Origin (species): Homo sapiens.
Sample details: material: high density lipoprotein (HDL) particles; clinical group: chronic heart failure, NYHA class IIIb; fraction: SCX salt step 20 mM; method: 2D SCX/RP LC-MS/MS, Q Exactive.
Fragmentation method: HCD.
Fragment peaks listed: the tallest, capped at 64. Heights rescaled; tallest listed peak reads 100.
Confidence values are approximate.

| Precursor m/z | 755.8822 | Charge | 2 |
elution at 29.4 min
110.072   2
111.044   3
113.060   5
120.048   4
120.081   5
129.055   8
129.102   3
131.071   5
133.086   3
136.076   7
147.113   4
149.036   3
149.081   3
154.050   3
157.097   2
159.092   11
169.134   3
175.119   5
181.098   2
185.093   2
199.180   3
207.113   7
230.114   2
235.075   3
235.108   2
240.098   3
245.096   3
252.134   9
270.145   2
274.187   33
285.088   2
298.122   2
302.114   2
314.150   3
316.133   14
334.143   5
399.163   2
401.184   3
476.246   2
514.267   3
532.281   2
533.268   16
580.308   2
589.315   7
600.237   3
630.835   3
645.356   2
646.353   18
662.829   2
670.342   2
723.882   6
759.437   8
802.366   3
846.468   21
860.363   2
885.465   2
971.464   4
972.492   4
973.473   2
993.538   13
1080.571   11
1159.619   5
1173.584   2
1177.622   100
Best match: VSM(+15.99)PSFSILGSDVR
P(correct): 0.99
Molecular formula: C65H107N17O22S
Calculated mass: 1509.7497 Da
Mass error: +0.1 ppm
Intensity explained: 70%
Bonds covered: 11 of 13
Organism: Homo sapiens
Order not fixed by the main ion series: V1-S2, S11-D12
Assignments:
110.072   2 "none"
111.044   3 "none"
113.060   5 "none"
120.048   4 "none"
120.081   5 "F immonium"
129.055   8 "none"
129.102   3 "none"
131.071   5 "none"
133.086   3 "none"
136.076   7 "none"
147.113   4 "none"
149.036   3 "none"
149.081   3 "none"
154.050   3 "none"
157.097   2 "int(PS-CO)"
159.092   11 "none"
169.134   3 "none"
175.119   5 "y1"
181.098   2 "none"
185.093   2 "int(PS)"
199.180   3 "none"
207.113   7 "int(SF-CO)"
230.114   2 "none"
235.075   3 "int(SM(+15.99))"
235.108   2 "int(SF)"
240.098   3 "none"
245.096   3 "int(M(+15.99)P)"
252.134   9 "none"
270.145   2 "b3-CH4SO"
274.187   33 "y2"
285.088   2 "none"
298.122   2 "none"
302.114   2 "none"
314.150   3 "none"
316.133   14 "b3-H2O"
334.143   5 "b3"
399.163   2 "none"
401.184   3 "none"
476.246   2 "y4"
514.267   3 "none"
532.281   2 "int(PSFSI)"
533.268   16 "y5"
580.308   2 "y11-H2O²⁺"
589.315   7 "y11²⁺"
600.237   3 "none"
630.835   3 "y12-CH4SO²⁺"
645.356   2 "none"
646.353   18 "y6"
662.829   2 "y12²⁺"
670.342   2 "none"
723.882   6 "parent-CH4SO²⁺"
759.437   8 "y7"
802.366   3 "none"
846.468   21 "y8"
860.363   2 "none"
885.465   2 "none"
971.464   4 "none"
972.492   4 "none"
973.473   2 "none"
993.538   13 "y9"
1080.571   11 "y10"
1159.619   5 "y11-H2O"
1173.584   2 "b12-CH4SO"
1177.622   100 "y11"